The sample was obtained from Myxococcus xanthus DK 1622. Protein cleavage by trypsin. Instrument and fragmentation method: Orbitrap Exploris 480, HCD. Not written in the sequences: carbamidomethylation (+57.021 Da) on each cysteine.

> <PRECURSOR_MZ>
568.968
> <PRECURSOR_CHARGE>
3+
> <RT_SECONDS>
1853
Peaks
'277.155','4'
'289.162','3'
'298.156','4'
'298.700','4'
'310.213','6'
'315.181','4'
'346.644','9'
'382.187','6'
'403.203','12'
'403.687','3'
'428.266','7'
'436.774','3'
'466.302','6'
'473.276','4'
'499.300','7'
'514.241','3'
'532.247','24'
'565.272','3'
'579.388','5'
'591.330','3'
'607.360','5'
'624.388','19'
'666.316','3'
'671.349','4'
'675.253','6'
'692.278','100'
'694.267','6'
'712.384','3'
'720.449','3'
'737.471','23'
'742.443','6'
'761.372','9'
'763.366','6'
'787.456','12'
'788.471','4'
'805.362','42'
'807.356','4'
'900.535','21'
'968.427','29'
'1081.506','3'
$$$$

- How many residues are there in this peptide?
  Number of residues: 13.

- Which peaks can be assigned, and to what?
  y2+ = 289.16 | y3+ = 403.20 | y4+ = 532.25 | y5+ = 692.28 | y5++ = 346.64 | y6+ = 805.36 | y7+ = 968.43 | y8+ = 1081.51 | b2+ = 315.18 | b3+ = 428.27 | b5+ = 624.39 | b6+ = 737.47 | b7+ = 900.54 | y4-H2O+ = 514.24 | y5-NH3+ = 675.25 | b2-NH3+ = 298.16 | b5-NH3+ = 607.36 | b6-NH3+ = 720.45 | IY internal = 277.16 | LPV internal = 310.21 | PVIY internal = 473.28

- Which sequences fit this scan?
  WKLPVIYICENNR (99%)

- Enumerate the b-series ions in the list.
  b2, b3, b5, b6 and b7.

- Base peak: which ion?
  The peak at m/z 692.278 is y5+: the last 5 residues (CENNR), charge 1+.

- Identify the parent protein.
  Pyruvate dehydrogenase E1 component subunit alpha (pdhA, Q1D8Y8), residues 181 to 193.